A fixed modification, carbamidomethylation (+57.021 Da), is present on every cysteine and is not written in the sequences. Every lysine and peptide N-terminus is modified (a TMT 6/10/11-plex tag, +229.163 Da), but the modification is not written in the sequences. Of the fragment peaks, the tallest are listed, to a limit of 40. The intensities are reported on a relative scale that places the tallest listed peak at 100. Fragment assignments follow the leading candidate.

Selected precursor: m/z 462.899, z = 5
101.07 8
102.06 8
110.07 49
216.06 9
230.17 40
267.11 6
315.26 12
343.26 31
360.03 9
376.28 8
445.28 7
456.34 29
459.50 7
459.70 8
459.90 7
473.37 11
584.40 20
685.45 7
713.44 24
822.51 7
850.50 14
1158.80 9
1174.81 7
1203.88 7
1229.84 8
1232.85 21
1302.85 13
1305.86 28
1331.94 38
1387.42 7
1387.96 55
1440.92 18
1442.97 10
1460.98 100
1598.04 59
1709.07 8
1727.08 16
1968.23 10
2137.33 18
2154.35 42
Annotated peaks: 101.07 -> Imm-Q | 102.06 -> Imm-E | 110.07 -> Imm-H | 230.17 -> tag ion | 267.11 -> internal EH | 315.26 -> a1 | 343.26 -> b1 | 376.28 -> y1 | 456.34 -> b2 | 459.50 -> precursor-NH3^5 | 459.70 -> precursor-NH3^5 13C | 459.90 -> precursor-NH3^5 13C2 | 584.40 -> b3 | 685.45 -> a4 | 713.44 -> b4 | 822.51 -> a5 | 850.50 -> b5 | 1203.88 -> y4 | 1331.94 -> y5 | 1442.97 -> y6-H2O | 1460.98 -> y6 | 1598.04 -> y7 | 1709.07 -> y8-H2O | 1727.08 -> y8 | 1968.23 -> y10
Putative IDs: {"ILQEHEQIKKK": 0.99}
Modifications: only the fixed ones; Elemental formula: C94[13C]16H188N22[15N]4O26; Bonds covered: 8 of 10; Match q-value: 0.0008

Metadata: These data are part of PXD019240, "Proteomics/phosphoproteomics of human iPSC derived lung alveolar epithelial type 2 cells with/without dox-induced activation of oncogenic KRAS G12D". Taxon: Homo sapiens. Sample details: strain: iPSC line with NKX2-1 GFP and SFTPC tdTomato reporters; material: iPSC-derived alveolar epithelial type 2 cells; genotype: doxycycline-inducible KRAS G12D in AAVS1; extract: whole proteome; tmt mix: doxycycline vs vehicle. Proteins were cut into peptides with trypsin. Tandem mass spectra were obtained on Q Exactive HF-X. Peaks come from MaxQuant's processed lists, in which most multiply charged fragments are given as 1+.